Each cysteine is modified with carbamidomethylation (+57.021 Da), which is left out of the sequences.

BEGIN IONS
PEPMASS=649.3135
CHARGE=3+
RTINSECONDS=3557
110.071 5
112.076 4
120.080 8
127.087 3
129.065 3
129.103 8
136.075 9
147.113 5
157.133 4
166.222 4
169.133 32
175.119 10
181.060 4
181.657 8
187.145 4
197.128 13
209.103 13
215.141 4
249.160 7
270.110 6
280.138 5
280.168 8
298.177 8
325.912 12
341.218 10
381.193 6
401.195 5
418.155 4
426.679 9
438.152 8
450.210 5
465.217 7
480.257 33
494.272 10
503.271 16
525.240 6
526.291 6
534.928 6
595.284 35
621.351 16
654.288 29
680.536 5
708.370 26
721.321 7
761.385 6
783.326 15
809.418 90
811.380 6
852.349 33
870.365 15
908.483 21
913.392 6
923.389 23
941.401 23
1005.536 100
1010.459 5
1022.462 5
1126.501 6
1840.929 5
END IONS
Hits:
#1 AHATSGEESAPVTIDAAYR (prob. 99%)
Precursor mass error: +0.5 ppm | Matched intensity: 76% | Backbone bonds with an ion: 14 of 18 | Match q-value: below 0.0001 | Organism: Mycobacterium tuberculosis | Residues the ladder does not order: A1-H2, S5-G6, A16-Y18
Assigned peaks:
* 110.071 = Imm-H
* 136.075 = Imm-Y
* 169.133 = int. PV-CO
* 175.119 = y1
* 187.145 = int. TI-CO
* 197.128 = int. PV
* 209.103 = b2
* 215.141 = int. TI
* 280.138 = b3
* 298.177 = int. PVT
* 381.193 = b4
* 426.679 = b9-H2O++
* 450.210 = b5-H2O
* 480.257 = y4
* 494.272 = y9-H2O++
* 503.271 = y9++
* 525.240 = b6
* 526.291 = int. PVTID
* 595.284 = y5
* 654.288 = b7
* 708.370 = y6
* 783.326 = b8
* 809.418 = y7
* 852.349 = b9-H2O
* 870.365 = b9
* 908.483 = y8
* 923.389 = b10-H2O
* 941.401 = b10
* 1005.536 = y9

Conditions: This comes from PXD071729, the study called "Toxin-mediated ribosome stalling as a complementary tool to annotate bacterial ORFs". Sample: Mycobacterium tuberculosis H37Rv. Digested with trypsin. MS used: Orbitrap Eclipse.